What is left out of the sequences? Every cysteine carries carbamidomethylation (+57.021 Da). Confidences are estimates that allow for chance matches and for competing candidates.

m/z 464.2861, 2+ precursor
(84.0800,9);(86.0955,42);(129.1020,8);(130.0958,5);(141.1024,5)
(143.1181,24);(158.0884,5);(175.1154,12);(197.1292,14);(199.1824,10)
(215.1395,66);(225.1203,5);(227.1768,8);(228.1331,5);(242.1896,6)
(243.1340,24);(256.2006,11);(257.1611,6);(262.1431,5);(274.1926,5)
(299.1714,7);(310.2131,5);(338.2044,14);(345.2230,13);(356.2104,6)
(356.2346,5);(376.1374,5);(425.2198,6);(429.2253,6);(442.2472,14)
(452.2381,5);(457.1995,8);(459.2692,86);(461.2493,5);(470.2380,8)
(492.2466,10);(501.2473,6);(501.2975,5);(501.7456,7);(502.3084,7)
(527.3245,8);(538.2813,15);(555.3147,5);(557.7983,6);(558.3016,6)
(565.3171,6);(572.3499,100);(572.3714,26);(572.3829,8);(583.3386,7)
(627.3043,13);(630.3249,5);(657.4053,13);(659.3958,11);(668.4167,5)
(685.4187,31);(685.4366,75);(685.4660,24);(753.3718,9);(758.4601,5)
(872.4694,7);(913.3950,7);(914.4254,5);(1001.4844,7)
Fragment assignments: y2 +VR (274.1926), y3 +A (345.2230), y4 +N (459.2692), y5 +I (572.3499), y6 +I (685.4366), b2 +EI (243.1340), b5 +IIN (583.3386), y2-NH3 (257.1611), y4-NH3 (442.2472), y5-NH3 (555.3147), y6-NH3 (668.4167), b2-H2O (225.1203), b3-H2O (338.2044), a2 (215.1395), II-CO internal (199.1824), II internal (227.1768), IN internal (228.1331), INA internal (299.1714), imm(L/I) (86.0955)
Possible sequences:
1. EIIINAVR, very strong, 99%
Modifications: none
Elemental formula: C41H74N12O12
Share of listed intensity explained: 55%
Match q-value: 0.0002
Protein match: Ribonucleoside-diphosphate reductase subunit M2 (RRM2, P31350)
Residues: 291-298
Protein's organism: Homo sapiens
Precursor neutral mass: 926.558 Da

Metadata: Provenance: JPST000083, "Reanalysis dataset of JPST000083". The sample is from Homo sapiens. The sample: strain: 414C2 induced pluripotent stem cell line; material: cells. Proteins were digested with trypsin. The experiment used TripleTOF 5600 as its mass spectrometer.